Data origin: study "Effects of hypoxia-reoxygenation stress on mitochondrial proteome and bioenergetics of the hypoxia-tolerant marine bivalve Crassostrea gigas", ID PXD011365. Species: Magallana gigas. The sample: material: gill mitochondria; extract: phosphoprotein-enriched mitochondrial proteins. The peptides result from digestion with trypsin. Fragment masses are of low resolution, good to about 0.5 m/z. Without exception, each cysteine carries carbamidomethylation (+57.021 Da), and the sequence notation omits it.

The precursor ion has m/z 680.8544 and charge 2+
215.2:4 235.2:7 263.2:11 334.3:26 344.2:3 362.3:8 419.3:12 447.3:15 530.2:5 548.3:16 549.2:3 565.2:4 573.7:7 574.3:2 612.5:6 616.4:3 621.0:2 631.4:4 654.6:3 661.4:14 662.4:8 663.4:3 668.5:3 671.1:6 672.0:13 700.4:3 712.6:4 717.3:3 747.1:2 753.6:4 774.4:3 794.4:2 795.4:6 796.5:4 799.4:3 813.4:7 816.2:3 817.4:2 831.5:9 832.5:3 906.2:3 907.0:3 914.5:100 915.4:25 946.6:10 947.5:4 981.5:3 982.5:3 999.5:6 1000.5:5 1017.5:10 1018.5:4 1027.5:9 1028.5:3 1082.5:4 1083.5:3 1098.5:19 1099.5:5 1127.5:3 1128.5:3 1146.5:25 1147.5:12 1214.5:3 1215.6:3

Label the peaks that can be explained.
215.2 → b2
362.3 → y4
548.3 → y5
549.2 → y5 isotope
661.4 → y6
662.4 → y6 isotope
672.0 → p-H2O 2+
700.4 → b7
774.4 → y7
795.4 → b8-H2O
796.5 → b8-H2O isotope
813.4 → b8
831.5 → y8
832.5 → y8 isotope
946.6 → y9
947.5 → y9 isotope
981.5 → b9-H2O
982.5 → b9-H2O isotope
1017.5 → y10
1018.5 → y10 isotope
1127.5 → b11
1128.5 → y11-H2O
1146.5 → y11
1147.5 → y11 isotope
1214.5 → b12
1215.6 → b12 isotope

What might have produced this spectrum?
TIEADGLLWGASK 90%